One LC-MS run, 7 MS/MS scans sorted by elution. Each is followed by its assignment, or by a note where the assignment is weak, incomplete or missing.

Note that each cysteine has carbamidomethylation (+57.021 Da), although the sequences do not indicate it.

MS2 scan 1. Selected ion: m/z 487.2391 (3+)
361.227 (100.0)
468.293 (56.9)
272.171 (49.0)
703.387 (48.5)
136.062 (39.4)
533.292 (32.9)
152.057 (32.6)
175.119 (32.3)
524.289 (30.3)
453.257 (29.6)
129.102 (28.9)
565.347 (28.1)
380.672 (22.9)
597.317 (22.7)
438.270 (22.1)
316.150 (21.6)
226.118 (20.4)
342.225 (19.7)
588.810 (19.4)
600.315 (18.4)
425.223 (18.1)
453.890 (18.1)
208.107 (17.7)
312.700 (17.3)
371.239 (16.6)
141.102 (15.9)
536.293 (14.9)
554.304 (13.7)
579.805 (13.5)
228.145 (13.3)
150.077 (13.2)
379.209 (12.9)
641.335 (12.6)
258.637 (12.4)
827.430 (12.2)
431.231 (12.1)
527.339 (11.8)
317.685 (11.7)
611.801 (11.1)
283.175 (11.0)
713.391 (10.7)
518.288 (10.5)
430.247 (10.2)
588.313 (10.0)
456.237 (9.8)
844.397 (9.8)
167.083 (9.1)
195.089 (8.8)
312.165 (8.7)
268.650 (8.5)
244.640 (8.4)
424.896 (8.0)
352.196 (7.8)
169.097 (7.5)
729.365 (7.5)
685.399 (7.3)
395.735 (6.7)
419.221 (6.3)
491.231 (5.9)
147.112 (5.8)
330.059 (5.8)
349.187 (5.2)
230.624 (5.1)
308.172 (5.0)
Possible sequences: {"RAPQTSSS[Phospho]PPPVR": "fairly high, 90%", "RAPQTSS[Phospho]SPPPVR": "very low, 5%"}
Species: Homo sapiens
Neutral mass: 1458.695 Da
Cleavage: one end was not made by the enzyme
Peak identities (first sequence): {"468.293": "y4+", "175.119": "y1+", "453.257": "b4+", "565.347": "y5+", "371.239": "y3+", "536.293": "b5-H2O+", "554.304": "b5+", "228.145": "b2+", "641.335": "b6+", "317.685": "y6-H3PO4++", "283.175": "y5++", "312.165": "b6-H2O++", "268.650": "b5-H2O++", "308.172": "b3-NH3+"}

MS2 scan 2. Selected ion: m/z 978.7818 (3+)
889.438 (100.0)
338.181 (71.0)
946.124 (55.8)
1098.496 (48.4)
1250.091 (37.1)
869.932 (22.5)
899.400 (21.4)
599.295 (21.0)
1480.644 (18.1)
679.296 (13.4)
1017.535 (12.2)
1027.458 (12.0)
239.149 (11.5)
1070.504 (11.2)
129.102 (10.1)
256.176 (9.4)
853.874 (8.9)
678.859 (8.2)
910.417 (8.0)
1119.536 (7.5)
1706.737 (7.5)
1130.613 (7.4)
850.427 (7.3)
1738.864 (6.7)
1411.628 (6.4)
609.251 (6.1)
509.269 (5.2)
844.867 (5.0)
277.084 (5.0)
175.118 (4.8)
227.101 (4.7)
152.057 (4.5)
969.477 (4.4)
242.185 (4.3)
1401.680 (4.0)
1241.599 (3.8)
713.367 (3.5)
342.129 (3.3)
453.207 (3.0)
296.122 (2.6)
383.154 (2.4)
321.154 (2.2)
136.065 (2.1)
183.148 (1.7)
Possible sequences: {"VRPMDGQDQAPSES[Phospho]PELKPLPEDYR": "high, 98%"}
Species: Homo sapiens
Neutral mass: 2933.324 Da
Cleavage: one end was not made by the enzyme
Peak identities: {"889.438": "y7+", "338.181": "y2+", "946.124": "prec-H3PO4+++", "1098.496": "b10+", "1250.091": "b23-H3PO4++", "869.932": "y15-H3PO4++", "899.400": "b8+", "599.295": "b5+", "1480.644": "b14-H3PO4+", "679.296": "y5+", "1017.535": "y8+", "1027.458": "b9+", "239.149": "b2-NH3+", "1070.504": "a10+", "256.176": "b2+", "853.874": "b16-H3PO4++", "678.859": "y11++", "910.417": "b17-H3PO4++", "1706.737": "b16-H3PO4+", "1130.613": "y9+", "1738.864": "y15-H3PO4+", "1411.628": "b13+", "509.269": "y8++", "175.118": "y1+", "227.101": "internal PE", "969.477": "y17-H3PO4++", "242.185": "internal LK", "713.367": "y12-H3PO4++", "342.129": "internal PED", "453.207": "y3+", "321.154": "y2-NH3+"}

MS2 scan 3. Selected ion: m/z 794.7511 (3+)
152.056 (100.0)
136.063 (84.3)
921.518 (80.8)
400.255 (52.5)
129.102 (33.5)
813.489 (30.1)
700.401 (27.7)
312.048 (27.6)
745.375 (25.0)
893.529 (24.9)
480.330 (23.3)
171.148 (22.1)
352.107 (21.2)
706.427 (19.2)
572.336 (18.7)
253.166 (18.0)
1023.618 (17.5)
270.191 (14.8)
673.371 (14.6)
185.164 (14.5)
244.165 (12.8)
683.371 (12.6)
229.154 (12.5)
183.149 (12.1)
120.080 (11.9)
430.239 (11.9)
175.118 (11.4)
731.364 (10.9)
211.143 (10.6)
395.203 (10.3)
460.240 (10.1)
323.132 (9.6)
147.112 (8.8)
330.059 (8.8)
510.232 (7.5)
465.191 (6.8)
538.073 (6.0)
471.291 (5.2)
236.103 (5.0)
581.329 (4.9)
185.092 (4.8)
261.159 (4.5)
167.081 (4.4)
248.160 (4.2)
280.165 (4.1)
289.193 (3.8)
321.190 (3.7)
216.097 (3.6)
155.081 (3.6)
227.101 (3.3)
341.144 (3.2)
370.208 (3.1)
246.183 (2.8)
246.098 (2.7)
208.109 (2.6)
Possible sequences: {"LRPLPESQPSSS[Phospho]PLLQTAPGVK": "medium, 70%", "LRPLPESQPSS[Phospho]SPLLQTAPGVK": "very low, 15%", "LRPLPESQPS[Phospho]SSPLLQTAPGVK": "very low, 10%"}
Species: Homo sapiens
Neutral mass: 2381.231 Da
Peak identities (first sequence): {"921.518": "b8+", "400.255": "y4+", "129.102": "y1-H2O+", "813.489": "y8+", "700.401": "y7+", "480.330": "b4+", "706.427": "b6+", "572.336": "y6+", "253.166": "b2-NH3+", "1023.618": "y10+", "270.191": "b2+", "683.371": "y7-NH3+", "229.154": "y2-NH3+", "183.149": "internal PL-CO", "175.118": "b3-H2O++", "731.364": "y14++", "211.143": "internal PL", "147.112": "y1+", "471.291": "y5+", "185.092": "internal PS", "167.081": "internal PS-H2O", "289.193": "b5++", "216.097": "internal SQ", "155.081": "internal PG", "227.101": "internal PE", "246.183": "y2+"}

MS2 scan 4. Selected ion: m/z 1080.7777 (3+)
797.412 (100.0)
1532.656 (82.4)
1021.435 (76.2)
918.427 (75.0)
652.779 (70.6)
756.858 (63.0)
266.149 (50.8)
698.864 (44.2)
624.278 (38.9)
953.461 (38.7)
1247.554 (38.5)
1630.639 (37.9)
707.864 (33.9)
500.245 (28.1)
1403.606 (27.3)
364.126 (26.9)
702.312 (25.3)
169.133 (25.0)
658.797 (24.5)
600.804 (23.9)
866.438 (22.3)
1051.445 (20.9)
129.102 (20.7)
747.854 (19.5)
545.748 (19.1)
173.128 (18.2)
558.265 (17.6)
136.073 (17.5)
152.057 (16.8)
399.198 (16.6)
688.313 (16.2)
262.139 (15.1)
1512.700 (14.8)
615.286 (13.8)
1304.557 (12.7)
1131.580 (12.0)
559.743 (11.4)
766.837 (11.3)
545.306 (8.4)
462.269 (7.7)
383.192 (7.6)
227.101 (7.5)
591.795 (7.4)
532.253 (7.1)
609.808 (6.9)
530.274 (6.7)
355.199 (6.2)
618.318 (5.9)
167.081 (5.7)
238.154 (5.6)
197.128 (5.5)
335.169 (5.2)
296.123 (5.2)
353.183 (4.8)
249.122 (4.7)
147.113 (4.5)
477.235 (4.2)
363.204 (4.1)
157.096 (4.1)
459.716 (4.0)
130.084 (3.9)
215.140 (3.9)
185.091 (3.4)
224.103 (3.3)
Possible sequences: {"SLGYHGSS[Phospho]YSPEGVEPVS[Phospho]PVSS[Phospho]PSLTHDK": "fairly high, 90%", "SLGYHGSSYS[Phospho]PEGVEPVS[Phospho]PVS[Phospho]SPSLTHDK": "very low, 5%"}
Species: Homo sapiens
Neutral mass: 3239.311 Da
Peak identities (first sequence): {"797.412": "y7+", "1532.656": "b15-H3PO4+", "1021.435": "b10-H3PO4+", "652.779": "b13-H3PO4++", "756.858": "y14-H3PO4++", "624.278": "y11++", "953.461": "y9-H3PO4+", "1247.554": "y11+", "1630.639": "b15+", "500.245": "y4+", "1403.606": "b14-H3PO4+", "364.126": "internal PVS[Phospho]", "702.312": "b7+", "169.133": "internal PV-CO", "658.797": "y12-H3PO4++", "866.438": "y8-H3PO4+", "1051.445": "y9+", "129.102": "y1-H2O+", "173.128": "a2+", "558.265": "b5+", "136.073": "imm(Y)", "399.198": "y3+", "262.139": "y2+", "1512.700": "y14-H3PO4+", "615.286": "b6+", "1304.557": "b13-H3PO4+", "559.743": "b11-H3PO4++", "766.837": "b15-H3PO4++", "383.192": "internal PEGV", "227.101": "internal PE", "530.274": "a5+", "167.081": "internal SP-H2O", "197.128": "internal PV", "147.113": "y1+", "477.235": "y9-H3PO4++", "157.096": "internal GV", "130.084": "y1-NH3+", "215.140": "internal LT", "185.091": "internal SP"}

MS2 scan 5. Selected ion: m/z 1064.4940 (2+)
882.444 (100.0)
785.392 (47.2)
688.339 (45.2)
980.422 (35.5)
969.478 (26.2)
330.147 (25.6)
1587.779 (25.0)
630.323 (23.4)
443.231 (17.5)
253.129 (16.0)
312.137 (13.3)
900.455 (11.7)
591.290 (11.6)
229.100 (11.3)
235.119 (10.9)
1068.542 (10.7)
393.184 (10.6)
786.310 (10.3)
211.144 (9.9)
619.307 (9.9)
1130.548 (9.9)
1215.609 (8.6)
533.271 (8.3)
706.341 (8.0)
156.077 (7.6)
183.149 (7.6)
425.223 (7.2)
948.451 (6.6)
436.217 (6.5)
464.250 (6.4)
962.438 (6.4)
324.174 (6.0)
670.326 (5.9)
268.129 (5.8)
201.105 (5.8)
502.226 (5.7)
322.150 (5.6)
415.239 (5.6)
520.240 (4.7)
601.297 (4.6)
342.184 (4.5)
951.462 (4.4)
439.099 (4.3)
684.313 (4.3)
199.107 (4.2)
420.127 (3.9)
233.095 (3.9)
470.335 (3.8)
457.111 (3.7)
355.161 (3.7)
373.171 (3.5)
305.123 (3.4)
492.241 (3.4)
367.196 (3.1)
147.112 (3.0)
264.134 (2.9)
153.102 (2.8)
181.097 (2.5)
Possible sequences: {"IPMTPTSSFVSPPPPTAS[Phospho]PH": "high, 99%"}
Species: Homo sapiens
Neutral mass: 2126.973 Da
Cleavage: one end was not made by the enzyme
Peak identities: {"882.444": "y9-H3PO4+", "785.392": "y8-H3PO4+", "688.339": "y7-H3PO4+", "980.422": "y9+", "969.478": "y10-H3PO4+", "330.147": "internal PMT", "1587.779": "y16-H3PO4+", "443.231": "b4+", "253.129": "y2+", "312.137": "internal PMT-H2O", "591.290": "y6-H3PO4+", "229.100": "internal PM", "235.119": "y2-H2O+", "1068.542": "y11-H3PO4+", "393.184": "y4-H3PO4+", "786.310": "y7+", "211.144": "b2+", "619.307": "internal PTSSFV", "1130.548": "b11-H2O+", "1215.609": "y12-H3PO4+", "156.077": "y1+", "183.149": "a2+", "425.223": "b4-H2O+", "464.250": "internal PPPTA", "324.174": "b3-H2O+", "201.105": "internal PM-CO", "322.150": "y3-H3PO4+", "415.239": "a4+", "520.240": "internal PTSSF", "342.184": "b3+", "199.107": "internal TP", "420.127": "y3+", "233.095": "internal MT", "373.171": "internal PTSS", "367.196": "internal PPTA", "181.097": "internal TP-H2O"}

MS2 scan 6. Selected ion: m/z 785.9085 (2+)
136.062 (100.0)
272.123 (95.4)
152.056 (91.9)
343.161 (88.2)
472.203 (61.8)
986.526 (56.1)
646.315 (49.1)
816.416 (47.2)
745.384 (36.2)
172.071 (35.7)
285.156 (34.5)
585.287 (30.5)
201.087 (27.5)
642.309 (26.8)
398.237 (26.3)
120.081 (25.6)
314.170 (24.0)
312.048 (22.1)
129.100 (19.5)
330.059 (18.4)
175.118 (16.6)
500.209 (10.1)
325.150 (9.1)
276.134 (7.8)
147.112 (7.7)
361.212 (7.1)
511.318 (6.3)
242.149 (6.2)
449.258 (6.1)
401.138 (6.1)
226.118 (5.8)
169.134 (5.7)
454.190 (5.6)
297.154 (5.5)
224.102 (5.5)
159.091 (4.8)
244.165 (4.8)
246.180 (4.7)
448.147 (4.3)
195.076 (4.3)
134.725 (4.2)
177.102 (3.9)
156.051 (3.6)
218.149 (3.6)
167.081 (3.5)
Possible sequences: {"[Carbamyl]-DLAEIGIAVGNNDVK": "fairly high, 85%", "anything else": "very low, 15%"}
Species: Homo sapiens
Neutral mass: 1569.802 Da
Peak identities: {"272.123": "b2+", "343.161": "b3+", "472.203": "b4+", "986.526": "y10+", "646.315": "y6+", "816.416": "y8+", "745.384": "y7+", "172.071": "internal GN", "585.287": "b5+", "201.087": "internal AE", "642.309": "b6+", "314.170": "internal LAE", "129.100": "y1-H2O+", "325.150": "b3-H2O+", "147.112": "y1+", "361.212": "y3+", "242.149": "internal GIA", "401.138": "internal GNND", "454.190": "b4-H2O+", "246.180": "y2+"}

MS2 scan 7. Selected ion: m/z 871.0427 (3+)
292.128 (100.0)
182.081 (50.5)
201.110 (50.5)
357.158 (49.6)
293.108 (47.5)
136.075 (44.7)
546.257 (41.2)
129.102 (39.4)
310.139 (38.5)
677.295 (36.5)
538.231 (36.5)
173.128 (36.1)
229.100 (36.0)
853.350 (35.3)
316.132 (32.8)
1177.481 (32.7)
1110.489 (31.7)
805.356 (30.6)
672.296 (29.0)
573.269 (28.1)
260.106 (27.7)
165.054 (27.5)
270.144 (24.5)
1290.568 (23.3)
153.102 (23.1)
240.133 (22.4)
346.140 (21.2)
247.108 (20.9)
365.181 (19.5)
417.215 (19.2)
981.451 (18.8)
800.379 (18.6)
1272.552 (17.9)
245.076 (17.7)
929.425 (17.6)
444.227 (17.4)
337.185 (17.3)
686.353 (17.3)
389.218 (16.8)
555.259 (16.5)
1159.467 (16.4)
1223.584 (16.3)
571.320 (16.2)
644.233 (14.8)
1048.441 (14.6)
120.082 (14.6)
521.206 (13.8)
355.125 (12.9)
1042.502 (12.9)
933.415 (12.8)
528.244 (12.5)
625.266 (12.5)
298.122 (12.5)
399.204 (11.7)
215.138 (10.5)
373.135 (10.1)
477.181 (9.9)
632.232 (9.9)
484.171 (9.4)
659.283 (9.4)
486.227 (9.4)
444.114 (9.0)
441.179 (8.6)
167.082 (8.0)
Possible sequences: {"S[Phospho]LSFEMQQDELIEKPMSPMQY": "medium, 70%", "SLS[Phospho]FEMQQDELIEKPMSPMQY": "very low, 25%"}
Species: Homo sapiens
Neutral mass: 2610.106 Da
Peak identities (first sequence): {"292.128": "y2-H2O+", "182.081": "y1+", "357.158": "internal PMQ", "293.108": "y2-NH3+", "136.075": "imm(Y)", "546.257": "b5-H3PO4+", "310.139": "y2+", "677.295": "b6-H3PO4+", "538.231": "y4+", "229.100": "internal PM", "853.350": "y7+", "316.132": "internal PMS", "1177.481": "b10-H3PO4+", "1110.489": "y9+", "805.356": "b7-H3PO4+", "260.106": "internal MQ", "270.144": "b3-H3PO4+", "1290.568": "b11-H3PO4+", "417.215": "b4-H3PO4+", "981.451": "y8+", "245.076": "internal DE", "444.227": "internal KPMS", "1223.584": "y10+", "644.233": "b5+", "1048.441": "b9-H3PO4+", "120.082": "imm(F)", "521.206": "y4-NH3+", "355.125": "internal QDE-H2O", "933.415": "b8-H3PO4+", "625.266": "y5+", "298.122": "internal PMS-H2O", "373.135": "internal QDE", "441.179": "y3+"}

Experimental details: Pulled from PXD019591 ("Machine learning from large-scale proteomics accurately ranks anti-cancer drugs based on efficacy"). Sample source (organism): Homo sapiens. Experimental condition: material: cancer cell line. Digestion of the proteins employed trypsin. The data come from Q Exactive Plus.